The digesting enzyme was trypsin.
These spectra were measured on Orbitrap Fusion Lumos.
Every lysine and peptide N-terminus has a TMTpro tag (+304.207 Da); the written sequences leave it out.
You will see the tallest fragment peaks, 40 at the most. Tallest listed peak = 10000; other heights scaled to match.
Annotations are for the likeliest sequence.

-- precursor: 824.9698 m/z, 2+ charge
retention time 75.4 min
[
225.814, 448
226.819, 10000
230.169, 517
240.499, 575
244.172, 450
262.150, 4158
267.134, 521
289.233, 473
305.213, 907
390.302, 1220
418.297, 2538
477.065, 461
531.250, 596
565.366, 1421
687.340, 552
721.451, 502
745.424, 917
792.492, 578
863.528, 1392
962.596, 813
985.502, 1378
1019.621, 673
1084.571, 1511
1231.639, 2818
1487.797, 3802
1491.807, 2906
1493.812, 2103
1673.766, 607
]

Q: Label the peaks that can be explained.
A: y2 +SR 262.150, y5 +GPD 531.250, y7 +GV 687.340, y11 985.502, y12 +V 1084.571, y13 +F 1231.639, b1 +L 418.297, b2 +F 565.366, b4 +VG 721.451, b5 +A 792.492, b6 +A 863.528, b7 +V 962.596, b8 +G 1019.621, a1 390.302, intact tag 305.213

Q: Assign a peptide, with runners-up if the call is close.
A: LFVGAAVGVGPDSR 0.99

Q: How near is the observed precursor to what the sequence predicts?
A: Using the theoretical m/z of 824.9707, one obtains an error of -1.1 ppm.

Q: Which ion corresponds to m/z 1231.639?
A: m/z 1231.639 is y13: the last 13 residues (FVGAAVGVGPDSR), charge 1+.